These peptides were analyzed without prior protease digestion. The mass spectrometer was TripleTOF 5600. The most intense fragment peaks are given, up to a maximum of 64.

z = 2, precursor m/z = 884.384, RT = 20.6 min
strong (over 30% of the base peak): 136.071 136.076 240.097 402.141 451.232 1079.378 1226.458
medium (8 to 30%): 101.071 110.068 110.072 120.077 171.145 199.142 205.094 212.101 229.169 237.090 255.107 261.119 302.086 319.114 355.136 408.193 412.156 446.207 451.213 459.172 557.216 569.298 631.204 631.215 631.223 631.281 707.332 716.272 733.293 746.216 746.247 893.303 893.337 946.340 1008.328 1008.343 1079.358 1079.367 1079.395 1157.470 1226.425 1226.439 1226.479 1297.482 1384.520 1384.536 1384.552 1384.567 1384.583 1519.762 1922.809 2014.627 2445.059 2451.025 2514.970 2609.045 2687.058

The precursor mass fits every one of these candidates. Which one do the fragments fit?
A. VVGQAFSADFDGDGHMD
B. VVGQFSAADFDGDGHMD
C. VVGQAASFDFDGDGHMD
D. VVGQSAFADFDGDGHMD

D; VVGQSAFADFDGDGHMD.

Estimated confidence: firm, 99%
Fragment assignments:
101.07,imm Q
110.07,imm H
171.15,a2
199.14,b2
402.14,y3
459.17,y4
631.22,y6
746.25,y7
893.30,y8
1008.34,y9
1079.38,y10
1226.44,y11
1297.48,y12
1384.52,y13